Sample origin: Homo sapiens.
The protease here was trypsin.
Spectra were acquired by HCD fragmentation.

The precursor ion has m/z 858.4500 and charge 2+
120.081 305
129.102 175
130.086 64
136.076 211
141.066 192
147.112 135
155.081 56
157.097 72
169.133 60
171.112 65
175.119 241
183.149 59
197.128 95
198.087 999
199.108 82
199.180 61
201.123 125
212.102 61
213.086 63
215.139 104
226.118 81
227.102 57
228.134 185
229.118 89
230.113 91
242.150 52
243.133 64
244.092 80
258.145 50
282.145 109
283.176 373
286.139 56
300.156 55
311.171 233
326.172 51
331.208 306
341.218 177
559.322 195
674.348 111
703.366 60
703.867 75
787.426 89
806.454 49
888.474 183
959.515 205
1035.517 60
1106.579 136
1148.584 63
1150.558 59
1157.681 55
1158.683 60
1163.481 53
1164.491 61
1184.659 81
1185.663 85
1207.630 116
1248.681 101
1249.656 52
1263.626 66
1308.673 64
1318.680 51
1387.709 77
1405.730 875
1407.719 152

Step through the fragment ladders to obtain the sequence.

A neutral mass of 1714.885 Da follows from the precursor at m/z 858.4500 with charge 2+.

The y series is read from the C-terminus and starts from water plus a proton (19.018):
y1 175.119: +156.101 = R
y ion 331.208: +156.089 = a gap consistent with R, or G + V
y ion 559.322: +228.114 = a gap consistent with D + L/I, or E + V
y ion 674.348: +115.026 = D
y ion 787.426: +113.078 = L/I
y ion 888.474: +101.048 = T
y ion 959.515: +71.041 = A
y ion 1106.579: +147.064 = F
y ion 1207.630: +101.051 = T
y ion 1308.673: +101.043 = T
y ion 1405.730: +97.057 = P
Going from the last y ion to the whole peptide (MH+): 310.16 = an open gap

b ions in order from the N-terminus, measured from a proton (1.007):
b1 141.066: +140.059 = P with the terminal +43.01
b2 198.087: +57.021 = G
b3 311.171: +113.084 = L/I

What the steps support is (carb)-PGLPTTFATLD{228.114}{156.089}R; they leave the rest open. L = Leu or Ile.

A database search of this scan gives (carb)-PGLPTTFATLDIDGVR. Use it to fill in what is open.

228.114: ID, 228.111 by calculation
156.089: GV, 156.090 by calculation
Whole peptide: calculated 1714.889 Da, measured 1714.885.

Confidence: almost certain
Peaks accounted for: 120.08 immonium F, 129.10 GV-28 internal, 141.07 b1, 157.10 GV internal, 171.11 GL internal, 175.12 y1, 197.13 TL-18 internal, 198.09 b2, 199.11 PT internal, 201.12 LD-28 internal, 215.14 TL internal, 229.12 LD internal, 282.15 PTT-18 internal, 283.18 a3, 286.14 IDG internal, 300.16 PTT internal, 311.17 b3, 331.21 y3, 559.32 y5, 674.35 y6, 703.37 y13^2, 703.87 y13^2 iso1, 787.43 y7, 888.47 y8, 959.52 y9, 1106.58 y10, 1207.63 y11, 1308.67 y12, 1387.71 y13-18, 1405.73 y13